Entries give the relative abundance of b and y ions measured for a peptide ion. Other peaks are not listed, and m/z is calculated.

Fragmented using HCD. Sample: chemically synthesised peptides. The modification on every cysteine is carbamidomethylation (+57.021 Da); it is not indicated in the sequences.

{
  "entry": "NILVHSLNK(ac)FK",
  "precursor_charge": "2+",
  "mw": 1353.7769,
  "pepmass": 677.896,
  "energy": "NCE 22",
  "ms2": [[147.113, 9, "y1+"], [228.134, 39, "b2+"], [294.181, 8, "y2+"], [341.218, 56, "b3+"], [440.287, 35, "b4+"], [458.256, 14, "y7++"], [464.287, 4, "y3+"], [507.790, 22, "y8++"], [531.309, 4, "b9++"], [564.332, 84, "y9++"], [577.346, 27, "b5+"], [578.330, 12, "y4+"], [604.843, 2, "b10++"], [620.874, 9, "y10++"], [664.378, 10, "b6+"], [691.414, 13, "y5+"], [777.462, 5, "b7+"], [778.446, 45, "y6+"], [915.505, 100, "y7+"], [1014.573, 50, "y8+"], [1061.610, 11, "b9+"], [1127.657, 29, "y9+"], [1208.679, 12, "b10+"]]
}

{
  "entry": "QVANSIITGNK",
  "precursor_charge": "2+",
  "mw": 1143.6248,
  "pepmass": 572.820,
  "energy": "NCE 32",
  "ms2": [[147.113, 17, "y1+"], [228.134, 33, "b2+"], [261.156, 16, "y2+"], [299.171, 10, "b3+"], [318.177, 42, "y3+"], [413.214, 1, "b4+"], [419.225, 100, "y4+"], [423.738, 1, "y8++"], [532.309, 86, "y5+"], [645.393, 29, "y6+"], [732.425, 43, "y7+"], [846.468, 31, "y8+"], [917.505, 89, "y9+"], [998.527, 2, "b10+"], [1016.573, 6, "y10+"]]
}

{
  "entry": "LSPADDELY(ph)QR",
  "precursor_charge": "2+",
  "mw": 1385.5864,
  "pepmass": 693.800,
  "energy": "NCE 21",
  "ms2": [[201.123, 2, "b2+"], [546.207, 2, "y3+"], [593.742, 100, "y9++"], [637.258, 6, "y10++"], [659.291, 1, "y4+"], [903.361, 2, "y6+"], [1018.388, 2, "y7+"], [1084.423, 1, "b9+"], [1089.425, 1, "y8+"], [1186.478, 3, "y9+"]]
}

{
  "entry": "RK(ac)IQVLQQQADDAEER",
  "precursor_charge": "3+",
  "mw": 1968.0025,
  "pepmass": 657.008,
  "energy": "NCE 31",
  "ms2": [[175.119, 14, "y1+"], [284.682, 20, "b4++"], [304.162, 8, "y2+"], [327.214, 6, "b2+"], [334.216, 13, "b5++"], [440.298, 15, "b3+"], [454.787, 6, "b7++"], [504.241, 22, "y4+"], [518.817, 7, "b8++"], [568.357, 49, "b4+"], [582.846, 8, "b9++"], [619.268, 17, "y5+"], [667.425, 100, "b5+"], [734.295, 38, "y6+"], [780.509, 69, "b6+"], [805.332, 75, "y7+"], [908.568, 39, "b7+"], [933.391, 44, "y8+"], [1036.626, 5, "b8+"], [1061.449, 31, "y9+"], [1189.508, 14, "y10+"]]
}

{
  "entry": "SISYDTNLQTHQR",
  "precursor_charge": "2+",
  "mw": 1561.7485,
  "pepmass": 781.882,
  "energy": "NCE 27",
  "ms2": [[175.119, 5, "y1+"], [201.123, 10, "b2+"], [288.155, 4, "b3+"], [303.178, 5, "y2+"], [440.236, 8, "y3+"], [499.262, 3, "y8++"], [541.284, 10, "y4+"], [566.246, 2, "b5+"], [638.307, 8, "y10++"], [669.343, 7, "y5+"], [681.823, 23, "y11++"], [782.427, 100, "y6+"], [894.420, 2, "b8+"], [896.470, 5, "y7+"], [997.517, 5, "y8+"], [1112.544, 7, "y9+"], [1275.608, 5, "y10+"], [1362.640, 9, "y11+"]]
}

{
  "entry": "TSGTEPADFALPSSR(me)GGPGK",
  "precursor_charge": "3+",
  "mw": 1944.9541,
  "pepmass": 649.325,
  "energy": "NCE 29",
  "ms2": [[189.087, 12, "b2+"], [246.108, 1, "b3+"], [347.156, 4, "b4+"], [428.735, 13, "y9++"], [476.199, 5, "b5+"], [485.277, 2, "y10++"], [520.796, 3, "y11++"], [594.330, 4, "y12++"], [651.844, 6, "y13++"], [672.379, 1, "y7+"], [687.362, 4, "y14++"], [735.889, 100, "y15++"], [759.411, 1, "y8+"], [800.410, 14, "y16++"], [850.934, 9, "y17++"], [856.464, 44, "y9+"], [879.444, 36, "y18++"], [922.961, 7, "y19++"], [969.548, 9, "y10+"], [1040.585, 5, "y11+"], [1187.653, 3, "y12+"], [1302.680, 1, "y13+"], [1470.770, 1, "y15+"]]
}

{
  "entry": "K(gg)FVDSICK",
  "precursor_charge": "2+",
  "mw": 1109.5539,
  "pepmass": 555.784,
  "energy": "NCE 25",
  "ms2": [[147.113, 19, "y1+"], [307.143, 36, "y2+"], [390.214, 34, "b2+"], [420.228, 6, "y3+"], [489.282, 37, "b3+"], [507.260, 28, "y4+"], [604.309, 16, "b4+"], [622.286, 51, "y5+"], [691.341, 5, "b5+"], [721.355, 100, "y6+"], [804.425, 23, "b6+"], [868.423, 31, "y7+"], [964.456, 21, "b7+"]]
}

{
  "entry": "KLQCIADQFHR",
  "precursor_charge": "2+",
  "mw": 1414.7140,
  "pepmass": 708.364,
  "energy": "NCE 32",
  "ms2": [[175.119, 50, "y1+"], [242.186, 20, "b2+"], [312.178, 23, "y2+"], [370.245, 22, "b3+"], [459.246, 20, "y3+"], [530.276, 9, "b4+"], [587.305, 95, "y4+"], [587.775, 8, "y9++"], [643.360, 10, "b5+"], [702.332, 38, "y5+"], [714.397, 6, "b6+"], [773.369, 100, "y6+"], [829.424, 17, "b7+"], [886.453, 53, "y7+"], [1046.484, 89, "y8+"], [1174.542, 65, "y9+"], [1241.609, 12, "b10+"], [1287.626, 59, "y10+"]]
}

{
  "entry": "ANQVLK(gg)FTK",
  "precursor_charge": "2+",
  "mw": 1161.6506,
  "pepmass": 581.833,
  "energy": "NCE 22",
  "ms2": [[147.113, 15, "y1+"], [186.087, 22, "b2+"], [248.160, 15, "y2+"], [314.146, 44, "b3+"], [395.229, 33, "y3+"], [413.214, 34, "b4+"], [489.293, 35, "y7++"], [526.298, 15, "b5+"], [546.314, 25, "y8++"], [637.367, 42, "y4+"], [750.451, 100, "y5+"], [768.436, 14, "b6+"], [849.519, 72, "y6+"], [915.505, 9, "b7+"], [977.578, 38, "y7+"], [1016.552, 15, "b8+"]]
}

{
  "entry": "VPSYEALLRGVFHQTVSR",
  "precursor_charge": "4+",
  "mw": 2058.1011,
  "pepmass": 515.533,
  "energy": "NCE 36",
  "ms2": [[175.119, 13, "y1+"], [197.128, 10, "b2+"], [262.151, 10, "y2+"], [284.160, 1, "b3+"], [361.219, 13, "y3+"], [364.196, 15, "y6++"], [437.730, 6, "y7++"], [462.267, 49, "y4+"], [495.288, 6, "y13+++"], [515.290, 1, "b9++"], [515.775, 3, "y9++"], [538.302, 12, "y14+++"], [543.801, 4, "b10++"], [590.326, 48, "y5+"], [592.657, 23, "y15+++"], [593.335, 12, "b11++"], [593.826, 8, "y10++"], [621.667, 45, "y16+++"], [650.368, 15, "y11++"], [654.018, 7, "y17+++"], [706.910, 26, "y12++"], [727.385, 13, "y6+"], [742.428, 72, "y13++"], [799.428, 3, "b14++"], [806.950, 100, "y14++"], [874.453, 6, "y7+"], [888.481, 36, "y15++"], [931.997, 51, "y16++"], [1030.543, 6, "y9+"], [1086.594, 4, "b10+"]]
}

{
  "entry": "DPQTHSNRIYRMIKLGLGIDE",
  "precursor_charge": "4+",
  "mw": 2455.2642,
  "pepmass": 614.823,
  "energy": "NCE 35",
  "ms2": [[148.060, 88, "y1+"], [213.087, 13, "b2+"], [263.087, 100, "y2+"], [341.146, 7, "b3+"], [376.171, 2, "y3+"], [433.193, 1, "y4+"], [442.193, 3, "b4+"], [544.805, 5, "y10++"], [626.680, 3, "y16+++"], [672.367, 7, "y17+++"], [675.367, 6, "b17+++"], [694.374, 27, "b18+++"], [706.049, 16, "y18+++"], [732.069, 18, "b19+++"], [748.735, 14, "y19+++"], [770.411, 9, "b20+++"], [781.086, 2, "y20+++"], [806.904, 1, "b13++"], [956.005, 2, "b16++"], [1041.057, 4, "b18++"]]
}

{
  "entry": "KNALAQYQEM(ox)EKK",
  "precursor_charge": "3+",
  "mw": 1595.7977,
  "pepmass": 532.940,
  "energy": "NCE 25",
  "ms2": [[147.113, 24, "y1+"], [275.208, 32, "y2+"], [276.147, 8, "y4++"], [313.685, 9, "b6++"], [314.182, 23, "b3+"], [395.216, 6, "b7++"], [404.250, 4, "y3+"], [404.697, 11, "y6++"], [427.266, 21, "b4+"], [459.246, 7, "b8++"], [486.229, 30, "y7++"], [498.303, 17, "b5+"], [523.767, 7, "b9++"], [550.258, 11, "y8++"], [551.286, 10, "y4+"], [585.777, 31, "y9++"], [597.285, 5, "b10++"], [626.362, 54, "b6+"], [642.319, 100, "y10++"], [661.806, 12, "b11++"], [677.837, 52, "y11++"], [680.328, 48, "y5+"], [734.859, 12, "y12++"], [789.425, 18, "b7+"], [808.387, 32, "y6+"], [917.484, 6, "b8+"], [971.450, 18, "y7+"]]
}

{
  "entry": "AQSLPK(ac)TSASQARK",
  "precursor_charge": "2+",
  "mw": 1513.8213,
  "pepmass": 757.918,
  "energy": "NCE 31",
  "ms2": [[200.103, 17, "b2+"], [287.135, 24, "b3+"], [400.219, 1, "b4+"], [502.310, 1, "y4+"], [509.786, 1, "y9++"], [558.312, 50, "y10++"], [589.342, 1, "y5+"], [614.854, 10, "y11++"], [658.370, 7, "y12++"], [747.411, 8, "y7+"], [848.458, 13, "y8+"], [1018.564, 5, "y9+"], [1115.617, 100, "y10+"], [1228.701, 3, "y11+"], [1315.733, 13, "y12+"]]
}

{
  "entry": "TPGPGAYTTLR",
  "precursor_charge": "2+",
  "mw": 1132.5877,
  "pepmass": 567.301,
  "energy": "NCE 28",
  "ms2": [[175.119, 5, "y1+"], [199.108, 18, "b2+"], [256.129, 10, "b3+"], [288.203, 1, "y2+"], [353.182, 1, "b4+"], [389.251, 3, "y3+"], [439.740, 48, "y8++"], [468.251, 42, "y9++"], [481.241, 2, "b6+"], [490.298, 13, "y4+"], [516.777, 100, "y10++"], [653.362, 27, "y5+"], [724.399, 9, "y6+"], [781.420, 23, "y7+"], [878.473, 28, "y8+"], [935.495, 56, "y9+"], [959.483, 1, "b10+"], [1032.547, 2, "y10+"]]
}